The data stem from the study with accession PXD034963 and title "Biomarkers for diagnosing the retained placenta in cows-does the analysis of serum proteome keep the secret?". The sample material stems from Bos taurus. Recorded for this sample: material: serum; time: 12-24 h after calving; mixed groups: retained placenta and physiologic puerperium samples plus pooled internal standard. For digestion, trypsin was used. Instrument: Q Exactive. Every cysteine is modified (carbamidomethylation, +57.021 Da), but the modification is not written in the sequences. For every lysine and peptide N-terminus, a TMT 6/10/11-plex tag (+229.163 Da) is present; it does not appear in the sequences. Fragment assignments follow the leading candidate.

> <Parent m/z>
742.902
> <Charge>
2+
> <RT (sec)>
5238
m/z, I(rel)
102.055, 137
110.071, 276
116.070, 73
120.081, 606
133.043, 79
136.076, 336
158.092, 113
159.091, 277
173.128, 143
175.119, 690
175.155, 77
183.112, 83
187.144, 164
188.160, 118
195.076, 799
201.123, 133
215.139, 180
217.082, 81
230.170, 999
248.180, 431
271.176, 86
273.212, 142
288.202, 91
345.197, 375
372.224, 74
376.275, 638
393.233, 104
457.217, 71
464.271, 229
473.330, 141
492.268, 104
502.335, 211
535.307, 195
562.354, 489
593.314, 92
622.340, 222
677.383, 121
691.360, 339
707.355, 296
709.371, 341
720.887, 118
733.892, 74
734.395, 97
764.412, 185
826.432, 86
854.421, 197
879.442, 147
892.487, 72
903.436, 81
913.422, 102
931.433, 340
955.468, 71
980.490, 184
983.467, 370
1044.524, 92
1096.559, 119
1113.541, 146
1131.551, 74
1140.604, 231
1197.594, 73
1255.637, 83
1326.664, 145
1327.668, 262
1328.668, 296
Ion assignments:
imm. E: 102.055
imm. F: 120.081
y1-NH3: 158.092
y1: 175.119
intact tag: 230.170
y2-NH3: 271.176
y2: 288.202
b1: 345.197
y3-NH3: 372.224
a2: 464.271
b2: 492.268
y4: 502.335
b3: 593.314
b4: 707.355
p-H2O++: 733.892
p-H2O++ 13C: 734.395
a5: 826.432
b5: 854.421
y7: 892.487
a6: 955.468
b6: 983.467
b7: 1096.559
y9: 1140.604
b8: 1197.594
Suggested sequence: DFTNFEITIR
Estimated confidence: almost certain, 99%
Monoisotopic mass: 1483.7874 Da; Intensity explained: 40%; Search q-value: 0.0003; Taxon: Bos taurus